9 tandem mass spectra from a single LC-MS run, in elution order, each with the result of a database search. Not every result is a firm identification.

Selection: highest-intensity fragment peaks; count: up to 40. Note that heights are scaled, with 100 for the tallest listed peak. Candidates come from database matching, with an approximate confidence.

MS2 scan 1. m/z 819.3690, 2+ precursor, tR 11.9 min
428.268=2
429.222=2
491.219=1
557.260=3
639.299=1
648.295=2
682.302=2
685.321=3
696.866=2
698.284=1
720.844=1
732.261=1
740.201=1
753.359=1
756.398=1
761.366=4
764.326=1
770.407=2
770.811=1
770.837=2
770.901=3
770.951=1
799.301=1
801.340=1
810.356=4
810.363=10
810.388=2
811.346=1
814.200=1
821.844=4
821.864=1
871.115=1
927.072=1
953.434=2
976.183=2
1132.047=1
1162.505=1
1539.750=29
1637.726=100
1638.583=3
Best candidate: EVQAEQPSSSS(ph)PRR
Match confidence: likely
Other contenders: EVQAEQPSSS(ph)SPRR (unlikely)
The fragments leave the site open.
Marked peaks for the leading candidate: 428.268 -> y3; 557.260 -> b5; 682.302 -> y5; 685.321 -> b6; 810.363 -> precursor-H2O^2; 953.434 -> y8; 1637.726 -> precursor

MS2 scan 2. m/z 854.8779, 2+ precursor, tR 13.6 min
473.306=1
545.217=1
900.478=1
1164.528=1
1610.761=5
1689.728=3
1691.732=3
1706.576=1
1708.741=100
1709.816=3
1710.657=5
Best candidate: AEDGATPS(ph)PSNETPKK
Match confidence: possible
Marked peaks: 473.306 -> y4; 545.217 -> b6; 900.478 -> y8; 1164.528 -> y10; 1708.741 -> precursor

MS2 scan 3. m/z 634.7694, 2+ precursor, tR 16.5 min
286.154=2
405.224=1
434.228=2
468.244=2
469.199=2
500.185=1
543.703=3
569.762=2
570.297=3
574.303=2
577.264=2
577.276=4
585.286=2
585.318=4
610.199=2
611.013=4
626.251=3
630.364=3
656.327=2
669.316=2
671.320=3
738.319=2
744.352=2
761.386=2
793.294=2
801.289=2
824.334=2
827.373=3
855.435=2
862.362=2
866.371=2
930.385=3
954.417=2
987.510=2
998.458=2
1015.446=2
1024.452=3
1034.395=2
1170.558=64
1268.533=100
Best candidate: REFS(ph)GGSYSAK
Match confidence: possible
Other contenders: REFSGGS(ph)YSAK (possible)
The fragments leave the site open.
Marked peaks for the leading candidate: 286.154 -> b2; 405.224 -> a3; 468.244 -> y4; 626.251 -> precursor-NH3^2; 669.316 -> y7; 801.289 -> b7; 866.371 -> b8-H3PO4; 1024.452 -> b10-H3PO4; 1268.533 -> precursor

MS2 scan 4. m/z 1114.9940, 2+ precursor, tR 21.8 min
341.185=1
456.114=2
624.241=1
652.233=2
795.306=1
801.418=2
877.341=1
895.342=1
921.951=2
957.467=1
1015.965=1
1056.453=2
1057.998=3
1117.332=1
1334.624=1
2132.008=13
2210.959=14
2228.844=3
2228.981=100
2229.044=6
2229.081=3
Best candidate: NSSS(ph)PVAATPASVNTT(ph)PDKPK
Match confidence: unlikely
Other contenders: NSSS(ph)PVAATPAS(ph)VNTTPDKPK (unlikely); NSSS(ph)PVAATPASVNT(ph)TPDKPK (unlikely)
The fragments leave the site open.
Marked peaks for the leading candidate: 456.114 -> b4; 624.241 -> a6; 652.233 -> b6; 877.341 -> b9-H2O; 895.342 -> b9; 921.951 -> y18-H3PO4^2; 1334.624 -> y12; 2228.981 -> precursor

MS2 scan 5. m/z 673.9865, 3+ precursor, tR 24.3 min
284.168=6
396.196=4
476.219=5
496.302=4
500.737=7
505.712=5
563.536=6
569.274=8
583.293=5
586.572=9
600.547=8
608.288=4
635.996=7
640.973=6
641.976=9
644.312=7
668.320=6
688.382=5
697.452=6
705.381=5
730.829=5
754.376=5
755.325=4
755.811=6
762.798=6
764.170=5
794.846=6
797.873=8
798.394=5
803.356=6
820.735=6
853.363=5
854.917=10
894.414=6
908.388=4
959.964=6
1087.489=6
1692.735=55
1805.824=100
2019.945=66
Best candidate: TLLSESSSQSS(ph)KSPSLSSK
Match confidence: possible
Other contenders: TLLSESSSQS(ph)SKSPSLSSK (unlikely); TLLSESSSQSSKS(ph)PSLSSK (unlikely)
The fragments leave the site open.
Marked peaks for the leading candidate: 500.737 -> y9^2; 608.288 -> y11^2; 668.320 -> precursor-NH3^3; 705.381 -> y7; 754.376 -> y15-H3PO4^2; 794.846 -> y15-NH3^2; 797.873 -> y16-H3PO4^2; 803.356 -> y15^2; 894.414 -> y17-H2O^2; 959.964 -> y18^2; 1692.735 -> y16; 1805.824 -> y17; 2019.945 -> precursor

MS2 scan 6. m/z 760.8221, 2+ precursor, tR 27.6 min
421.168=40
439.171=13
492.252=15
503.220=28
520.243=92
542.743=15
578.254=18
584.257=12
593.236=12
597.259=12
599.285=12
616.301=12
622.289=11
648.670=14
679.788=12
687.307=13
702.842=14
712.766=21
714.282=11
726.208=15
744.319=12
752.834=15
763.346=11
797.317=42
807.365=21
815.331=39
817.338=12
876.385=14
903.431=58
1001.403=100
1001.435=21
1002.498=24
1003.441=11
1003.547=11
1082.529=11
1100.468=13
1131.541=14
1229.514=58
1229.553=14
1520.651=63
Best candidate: YQEVWTSSTS(ph)PR
Match confidence: likely
Other contenders: YQEVWTSS(ph)TSPR (unlikely); YQEVWTSST(ph)SPR (unlikely)
The fragments leave the site open.
Marked peaks for the leading candidate: 421.168 -> b3; 439.171 -> y3; 503.220 -> b4-NH3; 520.243 -> b4; 616.301 -> y6-H3PO4; 714.282 -> y6; 797.317 -> y7-H2O; 807.365 -> b6; 815.331 -> y7; 876.385 -> b7-H2O; 903.431 -> y8-H3PO4; 1001.403 -> y8; 1002.498 -> y9-H3PO4; 1100.468 -> y9; 1131.541 -> y10-H3PO4; 1229.514 -> y10

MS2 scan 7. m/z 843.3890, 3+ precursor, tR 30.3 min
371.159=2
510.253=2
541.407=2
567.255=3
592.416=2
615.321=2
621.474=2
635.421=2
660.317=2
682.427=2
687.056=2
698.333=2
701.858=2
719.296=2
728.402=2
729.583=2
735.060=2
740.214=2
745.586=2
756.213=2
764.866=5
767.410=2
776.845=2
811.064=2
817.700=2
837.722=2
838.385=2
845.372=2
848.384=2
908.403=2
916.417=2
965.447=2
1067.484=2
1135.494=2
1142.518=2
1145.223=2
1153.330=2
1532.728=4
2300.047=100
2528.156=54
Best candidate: VEPADSVESSPPSITHS(ph)PQNELK
Match confidence: likely
Other contenders: VEPADSVESSPPSIT(ph)HSPQNELK (unlikely)
The fragments leave the site open.
Marked peaks for the leading candidate: 371.159 -> int. PADS; 567.255 -> y9^2; 698.333 -> b7; 728.402 -> y6; 837.722 -> precursor-NH3^3; 965.447 -> y17^2; 1142.518 -> b22-H3PO4^2; 2300.047 -> y21; 2528.156 -> precursor

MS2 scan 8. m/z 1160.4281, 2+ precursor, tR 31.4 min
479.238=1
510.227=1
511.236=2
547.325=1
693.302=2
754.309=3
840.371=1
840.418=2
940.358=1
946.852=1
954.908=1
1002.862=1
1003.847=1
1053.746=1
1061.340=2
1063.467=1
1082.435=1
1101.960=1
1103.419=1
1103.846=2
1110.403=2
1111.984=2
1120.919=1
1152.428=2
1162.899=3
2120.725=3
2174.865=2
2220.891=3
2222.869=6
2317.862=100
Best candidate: DGYGRDRDYS(ph)DHPSGGS(ph)YR
Match confidence: unlikely
Other contenders: DGYGRDRDYS(ph)DHPS(ph)GGSYR (unlikely); DGYGRDRDYS(ph)DHPSGGSY(ph)R (unlikely); DGYGRDRDY(ph)SDHPS(ph)GGSYR (unlikely)
The fragments leave the site open.
Marked peaks for the leading candidate: 940.358 -> y8

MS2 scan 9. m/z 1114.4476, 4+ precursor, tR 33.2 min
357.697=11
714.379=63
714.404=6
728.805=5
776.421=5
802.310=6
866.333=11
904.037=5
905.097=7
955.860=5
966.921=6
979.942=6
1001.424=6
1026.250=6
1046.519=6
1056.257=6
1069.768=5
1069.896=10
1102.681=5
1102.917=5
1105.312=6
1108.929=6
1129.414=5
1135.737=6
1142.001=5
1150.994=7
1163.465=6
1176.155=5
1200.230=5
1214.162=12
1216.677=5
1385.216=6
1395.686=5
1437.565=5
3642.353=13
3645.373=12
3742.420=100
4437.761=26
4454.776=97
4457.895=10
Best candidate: EADEEGGENGPADQGFQPQEEEEREDS(ph)DTEEQVPEALER
Match confidence: unlikely
Other contenders: EADEEGGENGPADQGFQPQEEEEREDSDT(ph)EEQVPEALER (unlikely)
The fragments leave the site open.
Marked peaks for the leading candidate: 357.697 -> y6^2; 714.379 -> y6; 3642.353 -> b32; 4454.776 -> precursor

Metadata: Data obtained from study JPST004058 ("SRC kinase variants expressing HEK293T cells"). In terms of species, the sample is from Homo sapiens. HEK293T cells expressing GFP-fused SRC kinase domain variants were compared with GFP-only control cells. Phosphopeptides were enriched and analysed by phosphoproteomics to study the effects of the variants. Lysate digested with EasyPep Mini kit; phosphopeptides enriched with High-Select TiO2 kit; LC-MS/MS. The sample: strain: HEK293T; material: cell lysate; extract: TiO2 phosphopeptide enrichment. Peptides were produced with trypsin as the protease.